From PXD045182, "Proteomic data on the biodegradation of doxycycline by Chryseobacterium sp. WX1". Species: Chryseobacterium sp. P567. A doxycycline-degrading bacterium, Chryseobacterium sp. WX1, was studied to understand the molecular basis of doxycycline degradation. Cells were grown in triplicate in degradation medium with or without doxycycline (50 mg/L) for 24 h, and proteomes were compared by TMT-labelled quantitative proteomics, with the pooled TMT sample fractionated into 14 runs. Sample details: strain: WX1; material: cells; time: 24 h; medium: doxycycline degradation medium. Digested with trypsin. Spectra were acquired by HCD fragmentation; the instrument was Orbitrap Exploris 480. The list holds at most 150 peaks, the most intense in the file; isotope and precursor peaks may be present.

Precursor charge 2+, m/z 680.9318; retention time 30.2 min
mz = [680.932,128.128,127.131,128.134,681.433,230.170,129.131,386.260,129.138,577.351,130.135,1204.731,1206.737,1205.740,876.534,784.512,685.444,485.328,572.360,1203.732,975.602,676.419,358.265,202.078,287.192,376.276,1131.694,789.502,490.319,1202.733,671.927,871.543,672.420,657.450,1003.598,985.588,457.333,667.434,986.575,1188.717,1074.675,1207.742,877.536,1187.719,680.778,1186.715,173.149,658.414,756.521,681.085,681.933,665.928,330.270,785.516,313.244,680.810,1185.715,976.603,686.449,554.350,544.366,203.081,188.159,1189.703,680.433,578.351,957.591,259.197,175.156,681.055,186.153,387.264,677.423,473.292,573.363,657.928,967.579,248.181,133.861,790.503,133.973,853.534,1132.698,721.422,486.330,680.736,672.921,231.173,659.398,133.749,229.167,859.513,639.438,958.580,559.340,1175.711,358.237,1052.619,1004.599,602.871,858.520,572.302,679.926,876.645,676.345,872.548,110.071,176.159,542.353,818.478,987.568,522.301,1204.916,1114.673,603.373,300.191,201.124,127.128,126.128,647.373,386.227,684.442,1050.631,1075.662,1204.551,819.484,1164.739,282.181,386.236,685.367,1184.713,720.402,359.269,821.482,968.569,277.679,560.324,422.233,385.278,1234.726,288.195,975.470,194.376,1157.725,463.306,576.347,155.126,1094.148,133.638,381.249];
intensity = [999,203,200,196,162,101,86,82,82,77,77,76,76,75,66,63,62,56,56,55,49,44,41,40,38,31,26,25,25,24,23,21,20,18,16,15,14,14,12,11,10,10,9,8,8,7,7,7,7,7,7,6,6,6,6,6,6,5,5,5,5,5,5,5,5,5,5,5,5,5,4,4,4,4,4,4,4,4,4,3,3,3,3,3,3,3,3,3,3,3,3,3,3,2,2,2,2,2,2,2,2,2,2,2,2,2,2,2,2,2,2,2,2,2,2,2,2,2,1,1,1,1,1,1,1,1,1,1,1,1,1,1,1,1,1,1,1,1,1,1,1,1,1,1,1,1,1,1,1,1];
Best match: [+229.1629]-GVVSLVSNK[+229.1629], probability 99%
Calculated mass: 1359.8491 Da
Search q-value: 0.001
Observed mass: 1359.849 Da
Fragment ions: y1 = 376.276; y2 = 490.319; y3 = 577.351; y4 = 676.419; y5 = 789.502; y6 = 876.534; y7 = 975.602; y8 = 1074.675; b1 = 287.192; b2 = 386.260; b3 = 485.328; b4 = 572.360; b5 = 685.444; b6 = 784.512; b7 = 871.543; b8 = 985.588; y2-NH3 = 473.292; y3-H2O = 559.340; y3-NH3 = 560.324; y4-H2O = 658.414; y4-NH3 = 659.398; y6-H2O = 858.520; y6-NH3 = 859.513; y7-H2O = 957.591; y7-NH3 = 958.580; b4-H2O = 554.350; b5-H2O = 667.434; b7-H2O = 853.534; b8-H2O = 967.579; b8-NH3 = 968.569; a1 = 259.197; a2 = 358.265; a3 = 457.333; a4 = 544.366; a5 = 657.450; a6 = 756.521; parent-H2O++ = 671.927; parent-NH3++ = 672.420; parent++ = 680.932; internal-SL = 201.124; internal-VSL-H2O = 282.181; internal-VSL = 300.191; whole tag = 230.170; reporter = 126.128; reporter = 127.128; reporter = 127.131; reporter = 128.128; reporter = 128.134; reporter = 129.131; reporter = 129.138; reporter = 130.135; whole tag isotope = 231.173; b1 isotope = 288.195; a2 isotope = 359.269; b2 isotope = 387.264; b3 isotope = 486.330; b4 isotope = 573.363; y3 isotope = 578.351; parent-NH3++ isotope = 672.921; y4 isotope = 677.423; parent++ isotope = 681.433; parent++ 2nd isotope = 681.933; b5 isotope = 686.449; b6 isotope = 785.516; y5 isotope = 790.503; b7 isotope = 872.548; y6 isotope = 877.536; y7 isotope = 976.603